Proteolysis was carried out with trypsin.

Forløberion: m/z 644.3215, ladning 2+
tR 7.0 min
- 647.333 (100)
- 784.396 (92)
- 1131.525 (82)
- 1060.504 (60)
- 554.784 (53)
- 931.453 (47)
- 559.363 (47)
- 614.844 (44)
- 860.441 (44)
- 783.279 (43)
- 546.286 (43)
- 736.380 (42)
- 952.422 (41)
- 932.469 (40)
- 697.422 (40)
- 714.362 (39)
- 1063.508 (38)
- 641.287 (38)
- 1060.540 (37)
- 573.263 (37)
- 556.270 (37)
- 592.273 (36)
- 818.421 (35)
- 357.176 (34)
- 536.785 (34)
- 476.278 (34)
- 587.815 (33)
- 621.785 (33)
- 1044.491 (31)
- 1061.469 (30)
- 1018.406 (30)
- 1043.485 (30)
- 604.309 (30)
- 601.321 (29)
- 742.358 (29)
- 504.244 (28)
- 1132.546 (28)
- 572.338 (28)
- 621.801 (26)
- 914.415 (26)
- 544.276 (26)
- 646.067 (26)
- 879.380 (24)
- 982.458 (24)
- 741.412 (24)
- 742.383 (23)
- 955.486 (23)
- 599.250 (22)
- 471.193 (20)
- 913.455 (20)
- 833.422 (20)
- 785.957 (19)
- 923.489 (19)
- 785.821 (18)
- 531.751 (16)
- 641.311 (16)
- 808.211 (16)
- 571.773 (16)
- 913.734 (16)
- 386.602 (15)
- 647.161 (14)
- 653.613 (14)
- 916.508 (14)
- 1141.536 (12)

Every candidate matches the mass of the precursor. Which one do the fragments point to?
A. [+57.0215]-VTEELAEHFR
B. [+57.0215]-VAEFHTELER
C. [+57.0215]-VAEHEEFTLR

It's B: [+57.0215]-VAEFHTELER. b and y ion matches: 1 for A, 10 for B and 4 for C.

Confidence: high
Fragment matches:
357.176 → b3
504.244 → b4
546.286 → y4
641.311 → b5
647.333 → y5
742.358 → b6
784.396 → y6
913.455 → y7-H2O
931.453 → y7
1043.485 → y8-NH3
1044.491 → y8-NH3 isotope
1060.504 → y8
1131.525 → y9